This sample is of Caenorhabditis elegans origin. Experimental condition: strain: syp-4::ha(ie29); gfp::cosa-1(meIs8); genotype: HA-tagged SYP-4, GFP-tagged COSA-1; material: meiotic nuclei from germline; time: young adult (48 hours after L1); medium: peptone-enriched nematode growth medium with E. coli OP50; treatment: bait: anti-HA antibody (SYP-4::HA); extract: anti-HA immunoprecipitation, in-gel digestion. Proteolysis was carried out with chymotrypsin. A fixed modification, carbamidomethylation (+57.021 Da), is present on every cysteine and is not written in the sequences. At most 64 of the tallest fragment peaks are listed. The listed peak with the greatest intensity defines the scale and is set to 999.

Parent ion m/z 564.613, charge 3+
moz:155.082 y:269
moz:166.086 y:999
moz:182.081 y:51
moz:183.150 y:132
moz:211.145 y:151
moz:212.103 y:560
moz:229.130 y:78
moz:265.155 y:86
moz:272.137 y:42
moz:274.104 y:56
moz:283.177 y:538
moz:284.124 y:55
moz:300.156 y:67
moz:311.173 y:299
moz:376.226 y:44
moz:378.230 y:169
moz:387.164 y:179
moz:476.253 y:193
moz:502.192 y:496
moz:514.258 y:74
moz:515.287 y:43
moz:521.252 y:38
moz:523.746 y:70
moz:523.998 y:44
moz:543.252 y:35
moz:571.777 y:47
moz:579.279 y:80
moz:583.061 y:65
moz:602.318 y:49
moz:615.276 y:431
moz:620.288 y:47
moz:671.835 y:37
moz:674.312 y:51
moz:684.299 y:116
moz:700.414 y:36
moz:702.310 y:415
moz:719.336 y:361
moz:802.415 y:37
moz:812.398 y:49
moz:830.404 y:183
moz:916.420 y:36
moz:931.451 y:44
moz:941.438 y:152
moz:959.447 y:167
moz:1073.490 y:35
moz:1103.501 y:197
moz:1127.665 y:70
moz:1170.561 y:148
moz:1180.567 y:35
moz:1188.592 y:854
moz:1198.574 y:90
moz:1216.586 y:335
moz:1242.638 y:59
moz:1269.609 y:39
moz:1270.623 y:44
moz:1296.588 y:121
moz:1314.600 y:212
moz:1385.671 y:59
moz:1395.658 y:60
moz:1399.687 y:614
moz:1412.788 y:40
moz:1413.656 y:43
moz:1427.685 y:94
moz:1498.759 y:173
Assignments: 166.09: y1, 1188.59: a11, 1399.69: a14, 212.10: int. PGG, 502.19: b4, 615.28: b5, 702.31: b6, 1216.59: b11, 311.17: int. PGGV, 155.08: int. PG, 1103.50: b10, 476.25: y5, 830.40: b7, 387.16: b3, 959.45: b8, 941.44: b8-H2O, 211.15: int. IP, 183.15: int. IP-CO, 684.30: b6-H2O, 1427.69: b14, 1198.57: b11-H2O, 265.16: y2, 523.75: b9++, 274.10: int. ESG, 674.31: a6, 812.40: b7-H2O, 931.45: a8, 272.14: b2, 543.25: b10-H2O++
Leading candidate: RDDDLSKESGIPGGVF
Confidence in the match: 99%
Close rivals: -
Modified residues: none | Matched intensity: 70% | Protein: MYG1 protein C27H6.8 (C27H6.8, O17606) | Precursor neutral mass: 1690.817 Da